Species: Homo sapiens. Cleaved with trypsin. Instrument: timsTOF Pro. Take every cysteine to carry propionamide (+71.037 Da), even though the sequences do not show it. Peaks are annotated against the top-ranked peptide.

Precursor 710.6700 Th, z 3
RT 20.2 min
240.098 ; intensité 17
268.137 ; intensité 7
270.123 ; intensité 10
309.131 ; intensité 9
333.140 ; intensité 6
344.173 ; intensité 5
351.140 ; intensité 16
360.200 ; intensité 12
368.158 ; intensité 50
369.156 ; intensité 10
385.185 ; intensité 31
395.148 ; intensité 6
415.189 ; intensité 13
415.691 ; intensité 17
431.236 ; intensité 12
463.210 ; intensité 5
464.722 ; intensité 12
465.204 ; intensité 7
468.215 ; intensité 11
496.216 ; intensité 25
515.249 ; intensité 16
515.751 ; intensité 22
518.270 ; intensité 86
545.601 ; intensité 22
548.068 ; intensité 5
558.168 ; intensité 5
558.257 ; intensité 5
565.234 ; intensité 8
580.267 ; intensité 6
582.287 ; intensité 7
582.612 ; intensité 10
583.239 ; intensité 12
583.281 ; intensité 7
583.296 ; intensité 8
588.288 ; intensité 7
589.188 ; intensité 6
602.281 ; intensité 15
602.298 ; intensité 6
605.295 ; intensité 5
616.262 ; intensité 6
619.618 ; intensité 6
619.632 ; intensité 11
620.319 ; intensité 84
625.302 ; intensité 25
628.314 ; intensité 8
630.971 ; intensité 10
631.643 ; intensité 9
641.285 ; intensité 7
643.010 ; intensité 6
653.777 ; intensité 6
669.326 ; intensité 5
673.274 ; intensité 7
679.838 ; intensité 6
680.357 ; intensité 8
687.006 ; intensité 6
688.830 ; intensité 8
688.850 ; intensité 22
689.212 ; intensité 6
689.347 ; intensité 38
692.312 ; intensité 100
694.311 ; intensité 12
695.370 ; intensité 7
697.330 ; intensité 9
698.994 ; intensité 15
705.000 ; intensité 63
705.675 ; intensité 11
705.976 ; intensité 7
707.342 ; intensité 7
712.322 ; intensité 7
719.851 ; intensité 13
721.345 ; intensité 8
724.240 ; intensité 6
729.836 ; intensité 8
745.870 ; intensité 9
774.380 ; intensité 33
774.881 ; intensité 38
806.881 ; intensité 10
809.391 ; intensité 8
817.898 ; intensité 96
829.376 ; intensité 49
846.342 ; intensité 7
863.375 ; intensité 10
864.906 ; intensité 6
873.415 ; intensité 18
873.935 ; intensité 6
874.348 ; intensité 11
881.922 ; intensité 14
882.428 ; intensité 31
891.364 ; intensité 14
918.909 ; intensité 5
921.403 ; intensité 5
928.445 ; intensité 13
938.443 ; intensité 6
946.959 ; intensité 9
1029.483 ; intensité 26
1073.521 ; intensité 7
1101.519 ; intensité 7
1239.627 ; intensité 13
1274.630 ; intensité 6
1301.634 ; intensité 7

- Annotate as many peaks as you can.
  360.20 y4+
431.24 y5+ +A
518.27 y6+ +S
692.31 y7+ +C
829.38 y8+ +H
415.19 y8++
928.45 y9+ +V
464.72 y9++
1029.48 y10+ +T
515.25 y10++
1239.63 y12+ +PI
620.32 y12++
688.85 y13++ +H
745.87 y14++ +N
774.38 y15++ +G
817.90 y16++ +S
881.92 y17++ +Q
588.29 y17+++
630.97 y18+++ +Q
240.10 b2+ +[Gln->pyro-Glu]-QQ
368.16 b3+ +Q
496.22 b4+ +Q
891.36 b8+
1101.52 b10+ +PI
1301.63 b12+ +TV
719.85 b13++ +H
679.84 y13-H2O++
809.39 y16-NH3++
873.42 y17-NH3++
565.23 b5-H2O+
874.35 b8-NH3+
863.38 a8+
1073.52 a10+
705.00 precursor-NH3+++
309.13 int. GNH
385.19 int. QQQ
774.88 y15++ isotope

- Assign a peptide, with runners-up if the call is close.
  [Gln->pyro-Glu]-QQQQSGNHPITVHCSAGAGR
Chance of being right: 0.99